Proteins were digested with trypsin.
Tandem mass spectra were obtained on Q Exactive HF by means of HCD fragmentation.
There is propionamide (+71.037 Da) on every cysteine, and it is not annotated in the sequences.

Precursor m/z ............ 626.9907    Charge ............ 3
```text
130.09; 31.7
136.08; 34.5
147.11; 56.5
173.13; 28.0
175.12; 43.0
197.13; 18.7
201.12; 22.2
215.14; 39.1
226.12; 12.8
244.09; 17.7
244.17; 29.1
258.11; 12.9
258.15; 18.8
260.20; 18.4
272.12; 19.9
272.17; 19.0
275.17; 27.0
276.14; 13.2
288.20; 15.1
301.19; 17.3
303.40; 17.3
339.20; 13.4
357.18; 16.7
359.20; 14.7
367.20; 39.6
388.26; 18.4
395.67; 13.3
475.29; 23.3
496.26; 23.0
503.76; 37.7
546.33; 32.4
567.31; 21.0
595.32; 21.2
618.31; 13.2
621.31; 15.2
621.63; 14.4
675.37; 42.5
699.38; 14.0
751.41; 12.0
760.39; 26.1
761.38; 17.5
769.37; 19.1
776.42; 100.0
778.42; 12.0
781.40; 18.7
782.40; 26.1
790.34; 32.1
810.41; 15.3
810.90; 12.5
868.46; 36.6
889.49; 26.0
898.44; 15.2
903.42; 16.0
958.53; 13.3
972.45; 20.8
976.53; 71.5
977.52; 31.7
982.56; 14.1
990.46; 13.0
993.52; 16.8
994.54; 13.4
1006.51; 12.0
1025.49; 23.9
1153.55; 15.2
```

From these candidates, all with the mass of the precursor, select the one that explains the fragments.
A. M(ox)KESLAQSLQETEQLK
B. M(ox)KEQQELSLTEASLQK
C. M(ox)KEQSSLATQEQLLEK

B, peptide M(ox)KEQQELSLTEASLQK. Matched fragment ions of the b and y series: 4 for A, 14 for B and 2 for C.

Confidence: 99%
Peak identities: 130.09 y1-17; 147.11 y1; 258.15 y2-17; 275.17 y2; 276.14 b2; 388.26 y3; 395.67 b6^2+; 475.29 y4; 546.33 y5; 621.31 prec-17^3+; 675.37 y6; 776.42 y7; 790.34 b6; 889.49 y8; 903.42 b7; 958.53 y9-18; 972.45 b8-18; 976.53 y9; 990.46 b8